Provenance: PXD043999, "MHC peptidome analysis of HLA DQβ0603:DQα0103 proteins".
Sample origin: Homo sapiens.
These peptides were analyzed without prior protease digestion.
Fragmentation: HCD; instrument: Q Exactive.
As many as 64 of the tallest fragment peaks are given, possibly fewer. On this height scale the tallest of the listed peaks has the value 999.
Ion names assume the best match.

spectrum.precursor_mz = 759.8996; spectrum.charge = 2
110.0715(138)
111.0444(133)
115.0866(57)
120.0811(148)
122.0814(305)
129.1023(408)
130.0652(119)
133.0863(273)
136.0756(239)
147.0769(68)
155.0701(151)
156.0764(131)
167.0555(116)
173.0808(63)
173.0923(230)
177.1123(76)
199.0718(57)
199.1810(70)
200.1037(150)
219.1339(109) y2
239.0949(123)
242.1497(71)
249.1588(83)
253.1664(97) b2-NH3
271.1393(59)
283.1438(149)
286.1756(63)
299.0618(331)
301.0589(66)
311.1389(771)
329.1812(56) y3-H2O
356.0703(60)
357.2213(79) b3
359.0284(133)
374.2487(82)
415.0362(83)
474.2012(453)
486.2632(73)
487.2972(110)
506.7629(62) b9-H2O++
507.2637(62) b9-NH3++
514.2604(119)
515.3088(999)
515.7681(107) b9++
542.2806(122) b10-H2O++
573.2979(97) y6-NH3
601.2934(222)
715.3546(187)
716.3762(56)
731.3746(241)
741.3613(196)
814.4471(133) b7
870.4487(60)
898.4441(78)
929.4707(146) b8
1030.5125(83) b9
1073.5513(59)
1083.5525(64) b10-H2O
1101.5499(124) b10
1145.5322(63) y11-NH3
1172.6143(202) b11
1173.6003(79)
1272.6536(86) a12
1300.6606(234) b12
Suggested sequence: LRSWTAVDTAAQIS (0.99)
PTMs: none
Elemental formula: C66H107N19O22
Backbone bonds with an ion: 7 of 13
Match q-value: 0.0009
Organism: Homo sapiens